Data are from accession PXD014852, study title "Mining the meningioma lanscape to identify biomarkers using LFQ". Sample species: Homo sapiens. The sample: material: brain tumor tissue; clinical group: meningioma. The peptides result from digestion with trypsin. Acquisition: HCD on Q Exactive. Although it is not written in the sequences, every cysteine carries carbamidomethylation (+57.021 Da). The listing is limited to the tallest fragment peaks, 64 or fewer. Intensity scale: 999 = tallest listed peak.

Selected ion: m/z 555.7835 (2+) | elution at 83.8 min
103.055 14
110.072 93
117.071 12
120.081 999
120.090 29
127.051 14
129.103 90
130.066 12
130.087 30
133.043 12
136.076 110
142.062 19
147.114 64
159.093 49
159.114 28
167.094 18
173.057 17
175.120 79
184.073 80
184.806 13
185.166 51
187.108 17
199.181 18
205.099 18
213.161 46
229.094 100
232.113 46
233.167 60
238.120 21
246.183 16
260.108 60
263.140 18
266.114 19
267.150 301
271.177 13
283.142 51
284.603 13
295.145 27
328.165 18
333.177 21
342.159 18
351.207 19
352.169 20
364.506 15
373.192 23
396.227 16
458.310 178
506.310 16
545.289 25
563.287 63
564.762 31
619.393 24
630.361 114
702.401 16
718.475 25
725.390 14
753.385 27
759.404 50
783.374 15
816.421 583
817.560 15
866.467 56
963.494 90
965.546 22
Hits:
1. FFGEGDGIIR | very strong
Modifications: none | Formula: C51H75N13O15 | Theoretical neutral mass: 1109.5506 Da | Intensity explained: 59% | Protein's organism: Homo sapiens | Measured neutral mass: 1109.552 Da | Cleavage: one end was not made by the enzyme
Ion assignments: 120.081 imm(F); 173.057 int. GD; 175.120 y1; 205.099 int. FG; 267.150 a2; 271.177 y2-NH3; 295.145 b2; 352.169 b3; 458.310 y4; 630.361 y6; 759.404 y7; 816.421 y8; 963.494 y9